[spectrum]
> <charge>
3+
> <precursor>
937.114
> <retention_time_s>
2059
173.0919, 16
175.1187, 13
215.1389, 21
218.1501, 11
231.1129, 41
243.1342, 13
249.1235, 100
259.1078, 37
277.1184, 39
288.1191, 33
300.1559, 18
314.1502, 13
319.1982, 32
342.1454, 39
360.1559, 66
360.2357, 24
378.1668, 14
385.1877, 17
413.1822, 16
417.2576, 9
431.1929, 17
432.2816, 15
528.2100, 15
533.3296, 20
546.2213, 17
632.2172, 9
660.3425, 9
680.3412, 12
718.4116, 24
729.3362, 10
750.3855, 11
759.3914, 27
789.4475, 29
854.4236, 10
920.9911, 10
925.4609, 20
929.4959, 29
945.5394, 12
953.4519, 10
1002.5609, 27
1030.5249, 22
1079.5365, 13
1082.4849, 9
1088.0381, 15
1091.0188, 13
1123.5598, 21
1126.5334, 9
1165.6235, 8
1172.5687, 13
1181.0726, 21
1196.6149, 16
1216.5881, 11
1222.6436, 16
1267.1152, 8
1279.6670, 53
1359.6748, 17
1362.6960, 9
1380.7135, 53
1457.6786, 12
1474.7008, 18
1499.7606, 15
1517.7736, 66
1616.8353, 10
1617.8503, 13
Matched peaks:
218.1501 → y2
319.1982 → y3
432.2816 → y4
533.3296 → y5
718.4116 → y7
789.4475 → y8
945.5394 → y10
1002.5609 → y11
1165.6235 → y12
1222.6436 → y13
1279.6670 → y14
1380.7135 → y15
1517.7736 → y16
759.3914 → y16²⁺
1616.8353 → y17
929.4959 → y20²⁺
1030.5249 → y22²⁺
1088.0381 → y23²⁺
1123.5598 → y24²⁺
1181.0726 → y25²⁺
1216.5881 → y26²⁺
1267.1152 → y27²⁺
277.1184 → b2
378.1668 → b3
1362.6960 → y15-H2O
1499.7606 → y16-H2O
750.3855 → y16-H2O²⁺
920.9911 → y20-NH3²⁺
1172.5687 → y25-NH3²⁺
259.1078 → b2-H2O
360.1559 → b3-H2O
431.1929 → b4-H2O
546.2213 → b5-H2O
249.1235 → a2
173.0919 → TA internal
215.1389 → TL internal
288.1191 → TAD internal
1617.8503 → y17 isotope
Peptide matches:
* EFTADADSDGALVHTGGYGGVAGQTLTAK, firm
Mods: none | Chemical formula: C120H185N33O45 | Bonds covered: 21 of 28 | Species: Flavobacterium johnsoniae | Measured neutral mass: 2808.320 Da | Order taken from the database: E1-F2, S8-D9, G10-L12, G20-V21, G23-Q24, A28-K29

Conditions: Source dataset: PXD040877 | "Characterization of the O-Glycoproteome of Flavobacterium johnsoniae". Sample species: Flavobacterium johnsoniae UW101. Proteolytic enzyme: trypsin. Data were collected on Orbitrap Fusion Lumos.